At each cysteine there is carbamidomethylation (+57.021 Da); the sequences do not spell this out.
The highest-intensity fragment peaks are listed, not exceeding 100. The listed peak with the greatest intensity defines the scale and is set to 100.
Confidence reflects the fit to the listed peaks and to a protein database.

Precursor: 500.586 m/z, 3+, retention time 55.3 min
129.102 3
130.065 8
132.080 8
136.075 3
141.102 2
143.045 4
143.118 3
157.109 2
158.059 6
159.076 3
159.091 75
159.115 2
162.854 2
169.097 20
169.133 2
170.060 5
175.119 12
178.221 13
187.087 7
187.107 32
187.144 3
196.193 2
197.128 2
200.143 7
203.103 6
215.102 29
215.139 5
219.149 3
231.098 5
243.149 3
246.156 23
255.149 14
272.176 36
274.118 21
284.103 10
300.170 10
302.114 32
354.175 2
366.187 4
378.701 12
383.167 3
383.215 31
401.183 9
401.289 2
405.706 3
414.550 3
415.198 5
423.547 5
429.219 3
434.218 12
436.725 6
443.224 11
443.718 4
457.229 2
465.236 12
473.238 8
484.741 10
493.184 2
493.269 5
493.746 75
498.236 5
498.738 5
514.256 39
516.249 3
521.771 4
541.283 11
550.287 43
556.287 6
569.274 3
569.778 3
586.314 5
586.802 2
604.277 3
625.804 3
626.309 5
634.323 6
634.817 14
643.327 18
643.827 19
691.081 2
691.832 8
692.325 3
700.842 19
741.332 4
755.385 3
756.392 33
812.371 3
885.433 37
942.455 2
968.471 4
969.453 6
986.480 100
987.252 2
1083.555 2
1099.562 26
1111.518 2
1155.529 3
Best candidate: VDWLTEK(+114.04)MHAR - 0.99
Monoisotopic mass: 1498.7351 Da
Matched intensity: 75%
Cleavages seen: 9 of 10
Measured neutral mass: 1498.736 Da
Peak assignments: y1 at 175.119, y2 at 246.156, y3 at 383.215, y5 at 756.392, y5++ at 378.701, y6 at 885.433, y6++ at 443.224, y8 at 1099.562, y8++ at 550.287, y9++ at 643.327, y9+++ at 429.219, y10++ at 700.842, b2 at 215.102, b3 at 401.183, b7 at 986.480, b7++ at 493.746, y1-H2O at 157.109, y3-NH3 at 366.187, y6-H2O++ at 434.218, y8-H2O++ at 541.283, y9-H2O++ at 634.323, y9-NH3++ at 634.817, y10-H2O++ at 691.832, y10-NH3++ at 692.325, b3-H2O at 383.167, b7-H2O at 968.471, b7-NH3 at 969.453, b7-H2O++ at 484.741, a2 at 187.107, int. LT-CO at 187.144, int. LT-H2O at 197.128, int. TE-CO at 203.103, int. LT at 215.139, int. TE at 231.098, int. WL-CO at 272.176, int. DW-CO at 274.118, int. WL at 300.170, int. DW at 302.114, int. DWL at 415.198, int. TEK(+114.04) at 473.238, int. TEK(+114.04)M at 604.277, immonium W at 159.091, y9++ isotope at 643.827

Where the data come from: The analysed material came from Homo sapiens. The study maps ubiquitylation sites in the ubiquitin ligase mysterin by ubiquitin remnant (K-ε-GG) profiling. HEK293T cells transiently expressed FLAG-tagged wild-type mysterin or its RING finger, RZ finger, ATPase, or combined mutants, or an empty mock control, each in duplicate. Sample details: strain: HEK293T; material: cells; genotype: mysterin RZ finger mutant (H4509A) overexpression; extract: K-ε-GG ubiquitin remnant peptide enrichment. Protein digestion was performed with trypsin. Acquired on Orbitrap Fusion Lumos with HCD.